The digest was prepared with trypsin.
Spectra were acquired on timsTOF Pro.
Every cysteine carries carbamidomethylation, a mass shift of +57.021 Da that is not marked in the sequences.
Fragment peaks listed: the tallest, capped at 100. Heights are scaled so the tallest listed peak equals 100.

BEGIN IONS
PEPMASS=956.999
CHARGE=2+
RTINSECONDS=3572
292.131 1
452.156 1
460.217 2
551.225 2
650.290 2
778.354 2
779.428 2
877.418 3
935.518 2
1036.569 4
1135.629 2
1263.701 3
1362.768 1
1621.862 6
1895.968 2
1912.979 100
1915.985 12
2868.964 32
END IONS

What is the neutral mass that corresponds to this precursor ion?
1911.983 Da, calculated as (m/z − 1.00728) × 2.

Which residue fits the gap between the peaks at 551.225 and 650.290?
With a residue mass of 99.068, valine (V) matches the gap of 99.065.

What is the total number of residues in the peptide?
Residue count: 16.

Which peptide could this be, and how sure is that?
YQCVVQVTGVKEDFIK [high]

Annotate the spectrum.
292.131 b2, 452.156 b3, 551.225 b4, 650.290 b5, 778.354 b6, 779.428 y6, 877.418 b7, 935.518 y8, 1036.569 y9, 1135.629 y10, 1263.701 y11, 1362.768 y12, 1621.862 y14, 1912.979 parent

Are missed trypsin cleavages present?
n = 1; after K11.

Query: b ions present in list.
b2, b3, b4, b5, b6 and b7.

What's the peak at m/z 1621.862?
You are looking at y14 at m/z 1621.862, which corresponds to the last 14 residues (CVVQVTGVKEDFIK), charge 1+.

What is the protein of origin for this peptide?
MHC class I antigen (Sasa-UBA, Q2QF05, Salmo salar), residues 272 to 287; number of other genes with the same peptide: 5.